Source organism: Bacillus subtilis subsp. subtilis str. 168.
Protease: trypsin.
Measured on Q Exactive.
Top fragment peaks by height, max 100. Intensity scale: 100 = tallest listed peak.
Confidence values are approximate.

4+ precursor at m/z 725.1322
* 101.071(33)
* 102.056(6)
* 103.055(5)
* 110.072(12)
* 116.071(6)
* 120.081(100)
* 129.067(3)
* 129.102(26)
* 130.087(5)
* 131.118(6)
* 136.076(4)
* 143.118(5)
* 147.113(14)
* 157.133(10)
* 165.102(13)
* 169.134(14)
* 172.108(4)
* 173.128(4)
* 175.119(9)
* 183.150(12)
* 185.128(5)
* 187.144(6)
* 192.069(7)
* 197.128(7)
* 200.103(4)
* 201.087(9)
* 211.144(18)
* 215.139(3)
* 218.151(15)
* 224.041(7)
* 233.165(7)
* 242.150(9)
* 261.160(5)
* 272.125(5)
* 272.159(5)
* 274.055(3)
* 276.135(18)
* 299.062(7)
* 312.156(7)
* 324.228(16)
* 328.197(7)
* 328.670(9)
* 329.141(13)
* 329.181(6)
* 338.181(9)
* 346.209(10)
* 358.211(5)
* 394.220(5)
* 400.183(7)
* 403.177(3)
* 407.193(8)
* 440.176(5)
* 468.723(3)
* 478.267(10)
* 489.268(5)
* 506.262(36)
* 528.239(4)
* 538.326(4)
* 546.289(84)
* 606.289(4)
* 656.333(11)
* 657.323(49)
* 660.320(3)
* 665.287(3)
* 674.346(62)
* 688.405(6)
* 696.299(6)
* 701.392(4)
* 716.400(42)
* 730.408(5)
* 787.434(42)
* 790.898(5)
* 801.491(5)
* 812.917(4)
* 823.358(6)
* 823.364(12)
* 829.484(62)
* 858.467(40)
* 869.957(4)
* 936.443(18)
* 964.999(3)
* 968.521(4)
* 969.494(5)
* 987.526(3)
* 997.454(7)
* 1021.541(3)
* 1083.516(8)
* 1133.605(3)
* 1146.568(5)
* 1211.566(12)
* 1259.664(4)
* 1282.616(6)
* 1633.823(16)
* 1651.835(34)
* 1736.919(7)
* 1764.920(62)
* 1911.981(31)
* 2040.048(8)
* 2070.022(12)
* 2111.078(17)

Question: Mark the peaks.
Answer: 147.113 (y1 +K), 218.151 (y2 +A), 346.209 (y3 +Q), 489.268 (y4 +E(me)), 546.289 (y5 +G), 674.346 (y6 +Q), 787.434 (y7 +L), 394.220 (y7 2+), 858.467 (y8 +A), 1133.605 (y10 +FQ), 407.193 (b3 +KYD), 506.262 (b4 +V), 716.400 (b6 +PL), 829.484 (b7 +L), 790.898 (b14 2+), 1651.835 (b15 +A), 1764.920 (b16 +I), 1911.981 (b17 +F), 2040.048 (b18 +Q), 2111.078 (b19 +A), 129.102 (y1-H2O), 130.087 (y1-NH3), 328.197 (y3-H2O), 329.181 (y3-NH3), 656.333 (y6-H2O), 657.323 (y6-NH3), 328.670 (y6-H2O 2+), 968.521 (y9-H2O), 969.494 (y9-NH3), 1633.823 (b15-H2O), 478.267 (a4), 688.405 (a6), 801.491 (a7), 1736.919 (a16), 157.133 (int. AI-CO), 169.134 (int. VP-CO), 172.108 (int. QA-CO), 183.150 (int. PL-CO), 185.128 (int. AI), 197.128 (int. VP), 200.103 (int. QA), 201.087 (int. GE(me)), 211.144 (int. PL), 233.165 (int. IF-CO), 242.150 (int. LQ), 261.160 (int. IF), 272.125 (int. E(me)Q), 272.159 (int. SAI), 276.135 (int. FQ), 312.156 (int. DVP), 324.228 (int. PLL), 400.183 (int. GE(me)QA), 665.287 (int. PVDSEH), 101.071 (immonium Q), 102.056 (immonium E), 110.072 (immonium H), 120.081 (immonium F), 136.076 (immonium Y)

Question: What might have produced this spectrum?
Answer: KYDVPLLPVDSEHSAIFQALQGE(me)QAK - highly likely

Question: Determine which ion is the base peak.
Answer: That peak, m/z 120.081, is immonium F: the immonium ion of phenylalanine.